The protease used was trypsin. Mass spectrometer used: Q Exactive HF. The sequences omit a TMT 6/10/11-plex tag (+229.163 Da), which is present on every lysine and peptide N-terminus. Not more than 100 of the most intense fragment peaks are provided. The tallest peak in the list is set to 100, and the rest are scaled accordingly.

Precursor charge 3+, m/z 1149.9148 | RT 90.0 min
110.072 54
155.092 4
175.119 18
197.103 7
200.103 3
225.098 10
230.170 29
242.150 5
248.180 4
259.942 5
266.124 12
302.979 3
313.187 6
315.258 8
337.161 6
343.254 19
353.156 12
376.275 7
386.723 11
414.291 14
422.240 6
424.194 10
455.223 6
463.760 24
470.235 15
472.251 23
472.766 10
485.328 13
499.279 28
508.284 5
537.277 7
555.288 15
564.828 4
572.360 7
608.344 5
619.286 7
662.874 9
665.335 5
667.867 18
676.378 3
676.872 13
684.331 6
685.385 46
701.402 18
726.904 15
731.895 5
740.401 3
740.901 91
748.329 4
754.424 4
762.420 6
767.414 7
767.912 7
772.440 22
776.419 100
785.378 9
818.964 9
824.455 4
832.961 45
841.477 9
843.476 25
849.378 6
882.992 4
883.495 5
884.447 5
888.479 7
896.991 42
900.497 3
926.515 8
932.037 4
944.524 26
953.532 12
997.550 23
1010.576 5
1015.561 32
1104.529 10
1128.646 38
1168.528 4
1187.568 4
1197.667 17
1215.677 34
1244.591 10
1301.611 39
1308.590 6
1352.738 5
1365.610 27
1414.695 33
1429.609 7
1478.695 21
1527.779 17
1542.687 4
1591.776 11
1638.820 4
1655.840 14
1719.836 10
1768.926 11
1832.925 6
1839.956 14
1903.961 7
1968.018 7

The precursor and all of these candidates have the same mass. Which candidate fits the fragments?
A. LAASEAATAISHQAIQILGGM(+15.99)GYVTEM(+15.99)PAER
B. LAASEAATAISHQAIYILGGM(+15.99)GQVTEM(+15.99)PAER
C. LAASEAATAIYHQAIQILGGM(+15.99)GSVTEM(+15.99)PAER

It's A: LAASEAATAISHQAIQILGGM(+15.99)GYVTEM(+15.99)PAER.

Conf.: near certain
Peak identities:
y1+ 175.119
y4+ 472.251
y5+ 619.286
y6+ 748.329
y7+ 849.378
y10+ 1168.528
y13+ 1429.609
y14+ 1542.687
b1+ 343.254
b2+ 414.291
b3+ 485.328
b4+ 572.360
b5+ 701.402
b6+ 772.440
b7+ 843.476
b8+ 944.524
b9+ 1015.561
b10+ 1128.646
b11+ 1215.677
b12+ 1352.738
b12++ 676.872
b13++ 740.901
b14++ 776.419
b15++ 832.961
b16++ 896.991
b17++ 953.532
y4-NH3+ 455.223
y5-CH4SO+ 555.288
y6-CH4SO+ 684.331
y7-CH4SO+ 785.378
y8-CH4SO+ 884.447
y10-CH4SO+ 1104.529
y12-CH4SO+ 1308.590
y13-CH4SO+ 1365.610
y14-CH4SO+ 1478.695
y15-CH4SO+ 1591.776
y16-CH4SO+ 1719.836
y17-CH4SO+ 1832.925
y18-CH4SO+ 1903.961
b6-H2O+ 754.424
b8-H2O+ 926.515
b9-H2O+ 997.550
b11-H2O+ 1197.667
b12-H2O++ 667.867
b13-H2O++ 731.895
b14-H2O++ 767.414
b14-NH3++ 767.912
b15-NH3++ 824.455
b16-NH3++ 888.479
a1+ 315.258
internal-SH-CO 197.103
internal-QA 200.103
internal-SH 225.098
internal-IQ 242.150
internal-HQ 266.124
internal-QAI 313.187
internal-HQA 337.161
internal-SHQ 353.156
internal-SHQA 424.194
imm H 110.072
whole tag 230.170